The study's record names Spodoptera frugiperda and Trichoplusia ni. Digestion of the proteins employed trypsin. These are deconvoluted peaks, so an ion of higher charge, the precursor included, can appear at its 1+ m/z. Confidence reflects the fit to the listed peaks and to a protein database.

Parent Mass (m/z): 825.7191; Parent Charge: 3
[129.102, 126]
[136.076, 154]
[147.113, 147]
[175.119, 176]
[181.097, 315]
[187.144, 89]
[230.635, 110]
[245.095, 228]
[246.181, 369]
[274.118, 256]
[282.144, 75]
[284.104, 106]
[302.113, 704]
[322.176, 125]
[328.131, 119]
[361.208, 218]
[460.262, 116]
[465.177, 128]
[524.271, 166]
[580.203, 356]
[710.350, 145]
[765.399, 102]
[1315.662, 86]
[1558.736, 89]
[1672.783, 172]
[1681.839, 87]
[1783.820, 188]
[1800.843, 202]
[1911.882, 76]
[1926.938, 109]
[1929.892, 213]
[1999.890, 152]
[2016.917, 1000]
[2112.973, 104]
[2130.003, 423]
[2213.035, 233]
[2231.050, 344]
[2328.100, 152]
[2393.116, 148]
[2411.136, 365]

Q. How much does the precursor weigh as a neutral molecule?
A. The neutral mass is 2474.135 Da, from (m/z − 1.00728) × 3.

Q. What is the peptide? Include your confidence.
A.
  M(+15.99)PTISEQNNEQLQEELDRER, confident

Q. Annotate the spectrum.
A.
y1	175.119
b2-64	181.097
y3^2+	230.635
b2	245.095
b3-64	282.144
b3-18	328.131
y3	460.262
y10	1315.662
y12	1558.736
y13	1672.783
y14-17	1783.820
y14	1800.843
y15-18	1911.882
y15	1929.892
y16-17	1999.890
y16	2016.917
y17-17	2112.973
y17	2130.003
y18-18	2213.035
y18	2231.050
y19	2328.100

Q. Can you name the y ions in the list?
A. y1, y3, y10, y12, y13, y14, y15, y16, y17, y18 and y19.